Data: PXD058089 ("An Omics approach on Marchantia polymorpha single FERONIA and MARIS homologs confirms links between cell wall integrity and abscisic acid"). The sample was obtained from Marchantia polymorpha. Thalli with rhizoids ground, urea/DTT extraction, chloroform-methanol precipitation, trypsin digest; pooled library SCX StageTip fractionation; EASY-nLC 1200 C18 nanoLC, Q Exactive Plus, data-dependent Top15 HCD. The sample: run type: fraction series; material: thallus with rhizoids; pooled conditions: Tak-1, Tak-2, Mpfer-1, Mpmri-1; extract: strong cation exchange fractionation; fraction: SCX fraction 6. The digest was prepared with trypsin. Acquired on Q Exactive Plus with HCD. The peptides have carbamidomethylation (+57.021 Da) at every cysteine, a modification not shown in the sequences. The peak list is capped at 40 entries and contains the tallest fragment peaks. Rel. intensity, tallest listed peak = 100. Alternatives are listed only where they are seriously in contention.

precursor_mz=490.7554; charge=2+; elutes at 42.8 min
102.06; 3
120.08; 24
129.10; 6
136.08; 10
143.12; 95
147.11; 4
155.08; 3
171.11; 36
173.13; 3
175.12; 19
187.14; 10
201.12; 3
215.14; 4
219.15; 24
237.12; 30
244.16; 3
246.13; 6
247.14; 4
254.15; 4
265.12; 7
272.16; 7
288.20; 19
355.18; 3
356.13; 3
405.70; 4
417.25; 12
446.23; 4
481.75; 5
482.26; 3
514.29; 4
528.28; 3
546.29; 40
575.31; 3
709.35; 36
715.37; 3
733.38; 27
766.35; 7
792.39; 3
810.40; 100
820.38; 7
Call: AVTYEELR
Probability correct: 0.99
Other candidates: none close
Modified residues: none
Molecular formula: C43H69N11O15
Matched intensity: 75%
Bonds covered: 6 of 7
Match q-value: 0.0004
Measured neutral mass: 979.496 Da
Residues whose order the peaks leave open: A1-V2
Assignments:
m/z 102.06: immonium E
m/z 136.08: immonium Y
m/z 143.12: a2
m/z 171.11: b2
m/z 173.13: internal VT-CO
m/z 175.12: y1
m/z 201.12: internal VT
m/z 237.12: internal TY-CO
m/z 244.16: a3
m/z 254.15: b3-H2O
m/z 265.12: internal TY
m/z 272.16: b3
m/z 288.20: y2
m/z 355.18: y5++
m/z 405.70: y6++
m/z 417.25: y3
m/z 481.75: parent-H2O++
m/z 528.28: y4-H2O
m/z 546.29: y4
m/z 709.35: y5
m/z 792.39: y6-H2O
m/z 810.40: y6